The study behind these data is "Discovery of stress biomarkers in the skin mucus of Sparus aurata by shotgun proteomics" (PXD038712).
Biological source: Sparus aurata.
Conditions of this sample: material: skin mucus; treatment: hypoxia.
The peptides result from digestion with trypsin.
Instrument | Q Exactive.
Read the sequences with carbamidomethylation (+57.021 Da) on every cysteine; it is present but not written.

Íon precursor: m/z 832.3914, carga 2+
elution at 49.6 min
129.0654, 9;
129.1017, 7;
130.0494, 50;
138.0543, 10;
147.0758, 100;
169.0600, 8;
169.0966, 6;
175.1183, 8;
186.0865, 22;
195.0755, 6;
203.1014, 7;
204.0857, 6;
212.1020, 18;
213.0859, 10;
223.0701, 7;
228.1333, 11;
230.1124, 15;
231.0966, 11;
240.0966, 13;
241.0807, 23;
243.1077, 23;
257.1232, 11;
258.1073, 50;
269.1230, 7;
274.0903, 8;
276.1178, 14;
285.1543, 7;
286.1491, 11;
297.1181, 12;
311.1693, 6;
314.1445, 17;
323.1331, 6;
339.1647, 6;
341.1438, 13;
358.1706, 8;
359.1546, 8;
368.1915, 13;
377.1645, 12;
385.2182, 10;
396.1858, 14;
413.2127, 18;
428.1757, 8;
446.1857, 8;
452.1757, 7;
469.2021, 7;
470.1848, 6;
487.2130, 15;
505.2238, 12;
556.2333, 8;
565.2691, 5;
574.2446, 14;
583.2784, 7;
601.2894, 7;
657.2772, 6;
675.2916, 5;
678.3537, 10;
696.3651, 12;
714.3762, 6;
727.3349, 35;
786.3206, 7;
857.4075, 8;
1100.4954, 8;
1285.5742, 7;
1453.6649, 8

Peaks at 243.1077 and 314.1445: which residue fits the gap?
Subtraction gives 71.0368, which matches the residue mass of alanine (A) (71.0371).

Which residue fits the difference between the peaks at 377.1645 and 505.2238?
The gap comes to 128.0593. The residue that fits is glutamine (Q), residue mass 128.0586.

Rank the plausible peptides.
GQGAVSTITDTQQTEQ 99%

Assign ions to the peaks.
m/z 129.07: y1-H2O
m/z 130.05: y1-NH3
m/z 147.08: y1
m/z 169.06: b2-NH3
m/z 186.09: b2
m/z 203.10: int. TE-CO
m/z 212.10: int. TQ-H2O
m/z 213.09: int. TE-H2O
m/z 228.13: int. GAV
m/z 230.11: int. TQ
m/z 231.10: int. TE
m/z 243.11: b3
m/z 257.12: int. QQ
m/z 258.11: y2-H2O
m/z 276.12: y2
m/z 286.15: a4
m/z 297.12: b4-NH3
m/z 314.14: b4
m/z 358.17: int. TQQ
m/z 359.15: y3-H2O
m/z 377.16: y3
m/z 385.22: a5
m/z 396.19: b5-NH3
m/z 413.21: b5
m/z 446.19: int. TDTQ
m/z 487.21: y4-H2O
m/z 505.22: y4
m/z 583.28: b7-H2O
m/z 601.29: b7
m/z 696.37: b8-H2O
m/z 714.38: b8

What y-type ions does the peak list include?
y1, y2, y3 and y4.

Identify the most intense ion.
m/z 147.0758 is due to y1, that is, the last residue (Q), charge 1+.

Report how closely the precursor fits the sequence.
-0.9 ppm, based on a calculated m/z of 832.3921.